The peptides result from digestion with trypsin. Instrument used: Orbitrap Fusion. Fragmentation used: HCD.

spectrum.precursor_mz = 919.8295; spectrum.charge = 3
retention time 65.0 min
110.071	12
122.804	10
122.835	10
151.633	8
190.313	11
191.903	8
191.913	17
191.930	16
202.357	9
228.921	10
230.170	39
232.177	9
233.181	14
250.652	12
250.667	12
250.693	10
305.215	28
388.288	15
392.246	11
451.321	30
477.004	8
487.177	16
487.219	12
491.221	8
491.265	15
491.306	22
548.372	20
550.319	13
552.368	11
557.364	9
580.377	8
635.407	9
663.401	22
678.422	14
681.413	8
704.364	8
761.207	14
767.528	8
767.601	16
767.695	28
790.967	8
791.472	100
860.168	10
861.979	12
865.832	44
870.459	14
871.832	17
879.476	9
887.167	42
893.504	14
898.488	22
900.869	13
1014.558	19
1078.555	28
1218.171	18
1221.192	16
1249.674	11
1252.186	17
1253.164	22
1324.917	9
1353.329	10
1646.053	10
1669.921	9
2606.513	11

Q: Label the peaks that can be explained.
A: 451.321 y1 +K[+304.2071], 552.368 y2 +T, 681.413 y3 +E, 557.364 y4++ +K[+304.2071], 678.422 y6++ +LE, 392.246 b1 +[+304.2071]-S, 550.319 b3 +SA, 663.401 b4 +I, 791.472 b5 +Q, 1078.555 b8-H3PO4, 635.407 a4, 887.167 p-H3PO4+++, 898.488 p-CH4SO+++, 305.215 whole tag

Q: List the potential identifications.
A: [+304.2071]-SSAIQM[+15.9949]GT[+79.9663]PELEK[+304.2071]ETK[+304.2071] [99%]

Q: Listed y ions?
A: y1, y2, y3, y4 and y6.

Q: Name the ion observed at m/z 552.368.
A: Assignment for m/z 552.368: y2, i.e. the last 2 residues (TK), charge 1+.

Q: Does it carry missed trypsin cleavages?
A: 1, after K13.